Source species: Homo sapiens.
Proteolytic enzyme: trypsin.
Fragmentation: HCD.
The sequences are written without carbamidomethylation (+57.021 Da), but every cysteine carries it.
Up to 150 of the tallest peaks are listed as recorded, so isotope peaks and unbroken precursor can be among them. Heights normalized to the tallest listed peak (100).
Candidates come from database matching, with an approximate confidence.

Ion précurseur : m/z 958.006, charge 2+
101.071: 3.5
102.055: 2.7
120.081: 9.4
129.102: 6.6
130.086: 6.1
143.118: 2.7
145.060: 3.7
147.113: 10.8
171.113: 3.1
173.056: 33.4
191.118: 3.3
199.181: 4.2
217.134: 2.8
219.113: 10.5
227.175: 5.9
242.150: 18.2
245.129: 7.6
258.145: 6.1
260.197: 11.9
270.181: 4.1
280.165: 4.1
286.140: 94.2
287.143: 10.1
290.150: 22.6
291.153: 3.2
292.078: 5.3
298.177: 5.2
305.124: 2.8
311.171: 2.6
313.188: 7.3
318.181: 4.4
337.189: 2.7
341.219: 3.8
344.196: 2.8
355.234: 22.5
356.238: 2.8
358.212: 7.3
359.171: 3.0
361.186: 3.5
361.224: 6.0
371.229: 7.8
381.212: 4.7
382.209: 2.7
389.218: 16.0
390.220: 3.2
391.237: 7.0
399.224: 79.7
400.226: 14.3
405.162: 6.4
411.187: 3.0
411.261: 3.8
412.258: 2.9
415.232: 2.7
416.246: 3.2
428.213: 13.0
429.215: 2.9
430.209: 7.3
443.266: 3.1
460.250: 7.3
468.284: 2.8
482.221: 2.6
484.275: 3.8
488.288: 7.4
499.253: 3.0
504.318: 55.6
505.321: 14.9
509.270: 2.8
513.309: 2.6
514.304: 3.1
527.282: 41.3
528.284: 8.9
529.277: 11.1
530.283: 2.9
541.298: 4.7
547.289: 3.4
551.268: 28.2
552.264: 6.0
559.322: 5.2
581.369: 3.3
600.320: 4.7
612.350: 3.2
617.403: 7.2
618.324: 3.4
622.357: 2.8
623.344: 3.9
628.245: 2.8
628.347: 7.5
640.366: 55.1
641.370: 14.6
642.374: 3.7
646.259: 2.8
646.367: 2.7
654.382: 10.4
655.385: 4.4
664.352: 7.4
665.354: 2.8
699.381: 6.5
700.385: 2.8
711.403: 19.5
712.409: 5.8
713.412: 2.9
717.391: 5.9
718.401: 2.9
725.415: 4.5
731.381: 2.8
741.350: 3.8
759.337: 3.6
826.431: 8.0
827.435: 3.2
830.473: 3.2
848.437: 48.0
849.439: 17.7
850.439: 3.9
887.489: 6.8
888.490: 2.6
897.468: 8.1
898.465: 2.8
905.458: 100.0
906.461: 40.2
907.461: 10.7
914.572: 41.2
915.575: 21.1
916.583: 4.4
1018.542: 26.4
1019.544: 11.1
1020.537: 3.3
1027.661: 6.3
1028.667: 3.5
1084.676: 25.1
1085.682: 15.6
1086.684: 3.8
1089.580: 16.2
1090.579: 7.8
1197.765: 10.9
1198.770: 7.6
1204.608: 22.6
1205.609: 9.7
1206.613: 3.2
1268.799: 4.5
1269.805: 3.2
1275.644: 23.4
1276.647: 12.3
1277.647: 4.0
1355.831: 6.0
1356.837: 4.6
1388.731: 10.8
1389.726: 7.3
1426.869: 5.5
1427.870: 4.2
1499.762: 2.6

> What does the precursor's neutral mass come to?
1913.997 Da, which is the difference m/z − 1.00728 multiplied by 2.

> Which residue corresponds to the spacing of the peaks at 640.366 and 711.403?
A difference of 71.037 is observed; it matches alanine (A), residue mass 71.037.

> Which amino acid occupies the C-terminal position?
That is lysine (K).

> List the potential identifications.
[Carbamyl]-ELLQLADALGPSICMLK [confident]

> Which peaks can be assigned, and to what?
147.113 y1, 260.197 y2, 391.237 y3, 551.268 y4, 664.352 y5, 848.437 y7, 905.458 y8, 1018.542 y9, 1089.580 y10, 1204.608 y11, 1275.644 y12, 1388.731 y13, 173.056 b1, 286.140 b2, 399.224 b3, 527.282 b4, 640.366 b5, 711.403 b6, 826.431 b7, 897.468 b8, 129.102 y1-H2O, 130.086 y1-NH3, 1499.762 y14-NH3, 381.212 b3-H2O, 509.270 b4-H2O, 622.357 b5-H2O, 623.344 b5-NH3, 145.060 a1, 258.145 a2, 371.229 a3, 143.118 internal LG-CO, 171.113 internal LG, 199.181 internal LL-CO, 227.175 internal LL, 242.150 internal LQ, 280.165 internal PSI-H2O, 292.078 internal CM, 298.177 internal PSI, 313.188 internal QLA, 355.234 internal LLQ, 405.162 internal ICM, 428.213 internal QLAD, 101.071 immonium Q, 102.055 immonium E, 287.143 b2 M+1, 356.238 internal LLQ M+1, 400.226 b3 M+1, 429.215 internal QLAD M+1, 528.284 b4 M+1, 641.370 b5 M+1, 642.374 b5 M+2, 665.354 y5 M+1, 712.409 b6 M+1, 713.412 b6 M+2, 827.435 b7 M+1, 849.439 y7 M+1, 850.439 y7 M+2, 898.465 b8 M+1, 906.461 y8 M+1, 907.461 y8 M+2, 1019.544 y9 M+1, 1090.579 y10 M+1, 1205.609 y11 M+1, 1206.613 y11 M+2, 1276.647 y12 M+1, 1277.647 y12 M+2, 1389.726 y13 M+1

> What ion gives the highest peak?
The peak at m/z 905.458 belongs to y8, i.e. the last 8 residues (GPSICMLK), charge 1+.

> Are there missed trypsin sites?
It has none.

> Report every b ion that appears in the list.
b1, b2, b3, b4, b5, b6, b7 and b8.